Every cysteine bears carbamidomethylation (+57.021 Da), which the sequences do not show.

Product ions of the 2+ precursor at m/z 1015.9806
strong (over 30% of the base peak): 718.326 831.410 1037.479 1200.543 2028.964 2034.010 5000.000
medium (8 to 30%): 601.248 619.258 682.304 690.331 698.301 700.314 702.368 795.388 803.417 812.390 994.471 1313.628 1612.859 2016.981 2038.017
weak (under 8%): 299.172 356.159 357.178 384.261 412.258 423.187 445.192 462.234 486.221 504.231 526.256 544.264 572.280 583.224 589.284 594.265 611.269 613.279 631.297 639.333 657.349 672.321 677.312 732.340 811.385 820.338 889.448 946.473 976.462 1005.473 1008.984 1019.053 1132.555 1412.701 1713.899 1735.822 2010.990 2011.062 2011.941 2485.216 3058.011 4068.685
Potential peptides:
- SSSLEDVIYPELSYDDAK (confidence 90%)
Elemental formula: C89H135N19O35
Backbone bonds with an ion: 8 of 17
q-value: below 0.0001
Residues whose order the peaks leave open: S1-E5, P10-E11, Y14-K18
What each peak is:
ion	m/z
b4-H2O	357.178
internal SLED	445.192
b5-H2O	486.221
b5	504.231
b6-H2O	601.248
y5	611.269
b6	619.258
a7	690.331
y6	698.301
b7-H2O	700.314
b7	718.326
a8	803.417
y7	811.385
b8	831.410
b9-H2O	976.462
b9	994.471
y9	1037.479
y10	1200.543
y11	1313.628
y12	1412.701

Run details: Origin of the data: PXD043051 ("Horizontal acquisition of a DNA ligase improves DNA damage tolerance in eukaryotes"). The sample is from Adineta vaga. Cleavage enzyme: trypsin. Analysis was carried out on timsTOF Pro.